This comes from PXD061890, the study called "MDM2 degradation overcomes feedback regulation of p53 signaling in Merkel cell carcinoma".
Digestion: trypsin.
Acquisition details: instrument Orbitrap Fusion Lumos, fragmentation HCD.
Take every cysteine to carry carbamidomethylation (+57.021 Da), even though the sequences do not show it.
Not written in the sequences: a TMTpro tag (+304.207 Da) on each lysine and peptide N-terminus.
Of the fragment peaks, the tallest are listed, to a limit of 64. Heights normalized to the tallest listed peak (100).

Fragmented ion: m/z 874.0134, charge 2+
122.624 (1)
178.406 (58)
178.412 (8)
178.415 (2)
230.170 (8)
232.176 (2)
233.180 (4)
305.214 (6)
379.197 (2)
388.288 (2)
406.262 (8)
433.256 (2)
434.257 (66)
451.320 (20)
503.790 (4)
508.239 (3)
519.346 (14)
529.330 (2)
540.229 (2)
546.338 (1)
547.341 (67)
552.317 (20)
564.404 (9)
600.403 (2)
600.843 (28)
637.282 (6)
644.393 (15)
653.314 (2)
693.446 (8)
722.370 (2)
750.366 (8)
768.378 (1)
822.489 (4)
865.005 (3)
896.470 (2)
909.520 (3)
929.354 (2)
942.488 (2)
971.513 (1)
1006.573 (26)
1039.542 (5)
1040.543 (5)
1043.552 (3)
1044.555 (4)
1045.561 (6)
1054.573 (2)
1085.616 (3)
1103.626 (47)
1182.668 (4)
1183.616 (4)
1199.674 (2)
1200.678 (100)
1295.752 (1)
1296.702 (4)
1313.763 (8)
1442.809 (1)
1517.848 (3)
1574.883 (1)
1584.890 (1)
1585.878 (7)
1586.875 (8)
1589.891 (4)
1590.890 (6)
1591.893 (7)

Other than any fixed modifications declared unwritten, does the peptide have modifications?
Nope.

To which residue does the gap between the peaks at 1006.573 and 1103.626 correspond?
The gap equals 97.053 and corresponds to proline (P), which has a residue mass of 97.053.

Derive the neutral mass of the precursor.
1746.012 Da, from (m/z − 1.00728) × 2.

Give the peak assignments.
1200.678 is y8, 547.341 is b2, 434.257 is b1, 1103.626 is y7, 600.843 is y8^2, 1006.573 is y6, 451.320 is y1, 552.317 is y7^2, 644.393 is b3, 519.346 is a2, 564.404 is y2, 1313.763 is y9, 406.262 is a1, 693.446 is y3, 637.282 is int. PPPSEE, 305.214 is tag ion, 1183.616 is b8, 503.790 is y6^2, 1296.702 is b9, 822.489 is y4, 1182.668 is y8-18, 909.520 is y5, 508.239 is int. PPPSE, 865.005 is parent-18^2, 1085.616 is y7-18, 1054.573 is b7, 653.314 is int. PPSEEI, 540.229 is int. PPSEE, 379.197 is int. PPPS, 529.330 is b2-18, 1295.752 is y9-18

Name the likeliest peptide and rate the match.
1. ELPPPSEEIK (0.99)

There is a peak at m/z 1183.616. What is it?
That's b8 at m/z 1183.616, in other words the first 8 residues (ELPPPSEE), charge 1+.